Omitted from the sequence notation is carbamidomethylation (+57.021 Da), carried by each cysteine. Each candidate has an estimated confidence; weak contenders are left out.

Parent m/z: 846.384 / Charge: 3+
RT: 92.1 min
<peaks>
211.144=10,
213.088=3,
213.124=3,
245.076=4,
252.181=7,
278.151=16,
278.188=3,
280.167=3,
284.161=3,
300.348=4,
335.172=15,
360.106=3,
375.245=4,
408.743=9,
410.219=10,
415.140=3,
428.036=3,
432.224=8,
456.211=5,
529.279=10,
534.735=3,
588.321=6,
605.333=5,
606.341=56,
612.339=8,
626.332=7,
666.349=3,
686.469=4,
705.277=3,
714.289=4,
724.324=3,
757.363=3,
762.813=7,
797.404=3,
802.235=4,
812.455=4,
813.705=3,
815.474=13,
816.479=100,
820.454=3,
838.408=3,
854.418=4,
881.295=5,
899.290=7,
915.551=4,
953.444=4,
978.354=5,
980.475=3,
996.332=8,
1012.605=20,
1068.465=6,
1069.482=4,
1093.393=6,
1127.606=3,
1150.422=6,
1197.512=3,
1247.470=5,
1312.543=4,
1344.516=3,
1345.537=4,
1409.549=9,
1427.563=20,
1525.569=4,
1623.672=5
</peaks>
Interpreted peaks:
  410.219 y4
  606.341 y6 +PV
  816.479 y8 +PL
  408.743 y8 2+
  915.551 y9 +V
  1012.605 y10 +P
  278.151 b3-H3PO4
  335.172 b4-H3PO4
  415.140 b4-H2O
  432.224 b5-H3PO4
  529.279 b6-H3PO4
  626.332 b7-H3PO4
  838.408 b9-H3PO4
  953.444 b10-H3PO4
  1068.465 b11-H3PO4
  1197.512 b12-H3PO4
  1312.543 b13-H3PO4
  1427.563 b14-H3PO4
  1623.672 b16-H3PO4
  211.144 internal-PL
  213.088 internal-PD
  245.076 internal-DE
  284.161 internal-PVS
  360.106 internal-DDE
  456.211 internal-PVSGD
Leading candidate: T[Phospho]PPGPPPPDDDEDDPVPLPVSGDK[Label:2H(4)]
P(correct): 0.99
Modified residues: phosphorylation on T1 and a SILAC label on K24
Formula: C107H158[2H]4N25O44P
Share of listed intensity explained: 65%
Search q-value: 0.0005
From protein: Protein virilizer homolog (VIRMA, Q69YN4)
Location: 184-207
Taxon: Homo sapiens
Neutral mass: 2536.130 Da
Order not fixed by the main ion series: T1-D14, P17-L18, P19-V20, S21-K24

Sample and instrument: The sample under study is from Homo sapiens. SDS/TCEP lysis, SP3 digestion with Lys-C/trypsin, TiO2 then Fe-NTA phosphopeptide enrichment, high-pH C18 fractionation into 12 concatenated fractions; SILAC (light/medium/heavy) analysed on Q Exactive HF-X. Proteolysis was carried out with trypsin. Fragmentation by HCD; spectra measured on Q Exactive HF-X.